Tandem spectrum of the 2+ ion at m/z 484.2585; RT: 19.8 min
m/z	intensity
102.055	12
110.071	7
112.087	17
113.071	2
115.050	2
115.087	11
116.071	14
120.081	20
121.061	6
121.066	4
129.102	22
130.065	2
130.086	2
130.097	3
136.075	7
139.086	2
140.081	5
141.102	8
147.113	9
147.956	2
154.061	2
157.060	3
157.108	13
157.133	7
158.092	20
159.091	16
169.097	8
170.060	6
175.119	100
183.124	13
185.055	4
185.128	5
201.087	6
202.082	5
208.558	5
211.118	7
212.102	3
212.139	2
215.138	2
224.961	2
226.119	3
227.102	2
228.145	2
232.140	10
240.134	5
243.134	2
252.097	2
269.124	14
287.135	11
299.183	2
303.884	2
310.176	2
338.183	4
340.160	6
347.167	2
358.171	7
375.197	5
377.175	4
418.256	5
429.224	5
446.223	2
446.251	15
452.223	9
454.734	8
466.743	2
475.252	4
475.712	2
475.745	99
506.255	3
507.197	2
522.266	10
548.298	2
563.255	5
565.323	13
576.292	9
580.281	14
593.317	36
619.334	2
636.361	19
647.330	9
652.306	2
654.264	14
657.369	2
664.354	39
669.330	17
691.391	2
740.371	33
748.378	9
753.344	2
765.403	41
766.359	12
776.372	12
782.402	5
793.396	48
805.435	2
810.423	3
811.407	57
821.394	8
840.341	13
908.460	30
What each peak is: 102.055 is imm(E) | 112.087 is imm(R-17) | 120.081 is imm(F) | 157.108 is y1-18 | 158.092 is y1-17 | 175.119 is y1 | 201.087 is internal-AE | 211.118 is b2-17 | 228.145 is b2 | 287.135 is y2-17 | 299.183 is b3 | 358.171 is y3-17 | 375.197 is y3 | 418.256 is a4 | 429.224 is b4-17 | 446.251 is b4 | 475.252 is p-18^2 | 475.745 is p-17^2 | 522.266 is y4 | 565.323 is a5 | 576.292 is b5-17 | 593.317 is b5 | 636.361 is a6 | 647.330 is b6-17 | 652.306 is y5-17 | 664.354 is b6 | 669.330 is y5 | 740.371 is y6 | 765.403 is a7 | 776.372 is b7-17 | 793.396 is b7 | 811.407 is y7
Peptide matches:
- RAAFFAER: 99%
Formula: C44H66N14O11
Calculated mass: 966.5035 Da
Share of listed intensity explained: 64%
From protein: Lipopolysaccharide-responsive and beige-like anchor protein (LRBA, P50851)
Residues: 2280-2287
Organism: Homo sapiens
Precursor neutral mass: 966.502 Da
Stretches of unproven order: none

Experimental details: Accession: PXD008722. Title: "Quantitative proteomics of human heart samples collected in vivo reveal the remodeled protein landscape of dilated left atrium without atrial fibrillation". The biological source of the sample is Homo sapiens. Sample details: material: right atrium biopsy; clinical group: mitral valve regurgitation; fraction: 2. Proteins were subjected to digestion with trypsin. How were the spectra acquired? On Q Exactive, using HCD.